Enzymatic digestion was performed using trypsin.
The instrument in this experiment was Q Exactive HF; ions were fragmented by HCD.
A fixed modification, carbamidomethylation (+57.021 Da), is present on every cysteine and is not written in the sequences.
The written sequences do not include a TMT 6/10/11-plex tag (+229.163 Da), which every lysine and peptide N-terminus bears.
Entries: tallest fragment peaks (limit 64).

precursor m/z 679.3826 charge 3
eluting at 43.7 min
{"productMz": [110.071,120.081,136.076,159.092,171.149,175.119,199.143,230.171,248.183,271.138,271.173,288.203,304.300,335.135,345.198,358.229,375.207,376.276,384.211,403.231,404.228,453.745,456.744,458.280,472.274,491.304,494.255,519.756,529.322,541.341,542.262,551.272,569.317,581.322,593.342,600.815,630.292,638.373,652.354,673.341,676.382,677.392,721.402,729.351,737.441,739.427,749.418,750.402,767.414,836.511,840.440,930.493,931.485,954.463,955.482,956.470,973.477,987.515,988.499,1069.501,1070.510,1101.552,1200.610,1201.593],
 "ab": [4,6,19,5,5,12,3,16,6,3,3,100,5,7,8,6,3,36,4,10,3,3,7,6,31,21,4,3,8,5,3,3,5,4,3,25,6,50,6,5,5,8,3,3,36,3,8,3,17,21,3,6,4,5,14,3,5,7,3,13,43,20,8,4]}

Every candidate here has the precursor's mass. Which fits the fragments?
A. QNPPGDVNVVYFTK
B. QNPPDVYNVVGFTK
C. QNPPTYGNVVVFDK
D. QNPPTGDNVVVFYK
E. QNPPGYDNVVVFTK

Best fit: C

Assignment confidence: secure
Assignments: 120.081 is Imm-F | 136.076 is Imm-Y | 171.149 is int. VV-CO | 199.143 is int. VV | 230.171 is intact tag | 271.138 is int. GNV | 335.135 is int. YGN | 358.229 is b1 | 376.276 is y1 | 472.274 is b2 | 491.304 is y2 | 569.317 is b3 | 630.292 is int. PPTYGN | 638.373 is y3 | 737.441 is y4 | 749.418 is b5-H2O | 750.402 is b5-NH3 | 836.511 is y5 | 930.493 is b6 | 987.515 is b7 | 1101.552 is b8 | 1200.610 is b9